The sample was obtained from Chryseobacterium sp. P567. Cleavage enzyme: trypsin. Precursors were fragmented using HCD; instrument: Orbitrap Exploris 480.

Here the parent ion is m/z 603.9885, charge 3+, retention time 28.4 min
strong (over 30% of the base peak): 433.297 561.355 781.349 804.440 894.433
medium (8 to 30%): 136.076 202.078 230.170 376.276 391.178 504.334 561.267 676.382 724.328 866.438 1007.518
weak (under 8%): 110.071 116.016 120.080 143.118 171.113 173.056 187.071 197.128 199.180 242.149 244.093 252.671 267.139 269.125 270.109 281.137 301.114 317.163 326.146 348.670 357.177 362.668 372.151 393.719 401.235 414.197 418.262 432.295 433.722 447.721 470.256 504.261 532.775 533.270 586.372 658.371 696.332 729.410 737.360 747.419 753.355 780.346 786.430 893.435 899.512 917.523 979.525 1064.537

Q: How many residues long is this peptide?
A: Number of residues: 14.

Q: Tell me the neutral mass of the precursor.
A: 1808.944 Da. Working: subtract the proton mass 1.00728 from the m/z, then multiply by 3.

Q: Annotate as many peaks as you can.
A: 376.276 is y1, 433.297 is y2, 504.334 is y3, 252.671 is y3(2+), 561.355 is y4, 401.235 is b2, 561.267 is b3, 724.328 is b4, 781.349 is b5, 894.433 is b6, 1007.518 is b7, 1064.537 is b8, 658.371 is y5-NH3, 729.410 is y6-NH3, 786.430 is y7-NH3, 393.719 is y7-NH3(2+), 899.512 is y8-NH3, 533.270 is a3, 696.332 is a4, 753.355 is a5, 866.438 is a6, 979.525 is a7, 143.118 is internal-GI-CO, 171.113 is internal-GI, 242.149 is internal-IGA, 136.076 is immonium Y, 230.170 is whole tag

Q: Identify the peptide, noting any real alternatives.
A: (tmt)-GNC(cam)YGIIGANGAGK(tmt)
Certainty: 90%

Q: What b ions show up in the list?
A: b2, b3, b4, b5, b6, b7 and b8.